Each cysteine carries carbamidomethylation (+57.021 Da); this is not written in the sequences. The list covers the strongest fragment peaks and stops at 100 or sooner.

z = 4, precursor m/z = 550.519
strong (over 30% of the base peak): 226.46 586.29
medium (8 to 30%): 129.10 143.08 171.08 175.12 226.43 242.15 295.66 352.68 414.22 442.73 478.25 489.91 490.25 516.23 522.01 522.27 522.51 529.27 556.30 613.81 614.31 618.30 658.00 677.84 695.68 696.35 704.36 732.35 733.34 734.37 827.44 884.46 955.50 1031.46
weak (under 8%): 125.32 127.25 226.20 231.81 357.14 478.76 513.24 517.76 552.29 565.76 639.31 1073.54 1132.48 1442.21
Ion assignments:
175.12,y1 +R
529.27,y5
586.29,y6 +G
827.44,y8 +P(+15.99)K
414.22,y8^2
884.46,y9 +G
442.73,y9^2
955.50,y10 +A
478.25,y10^2
556.30,y12^2 +GV
613.81,y13^2 +D
677.84,y15^2 +GA
734.37,y16^2 +P(+15.99)
489.91,y16^3
658.00,y21^3
695.68,y22^3 +P(+15.99)
522.01,y22^4
732.35,b8
618.30,internal P(+15.99)GSRGF
490.25,y16^3 13C
522.27,y22^4 13C
522.51,y22^4 13C2
614.31,y13^2 13C
Interpretation: GGP(+15.99)GSRGFP(+15.99)GADGVAGP(+15.99)KGPAGER
How sure: 65%
Neutral mass: 2198.047 Da

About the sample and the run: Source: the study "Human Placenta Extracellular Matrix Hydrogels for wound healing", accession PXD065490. This one is from Homo sapiens. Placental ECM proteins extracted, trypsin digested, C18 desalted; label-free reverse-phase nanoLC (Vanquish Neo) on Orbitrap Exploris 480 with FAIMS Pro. The protease used was trypsin. The instrument was Orbitrap Exploris 480.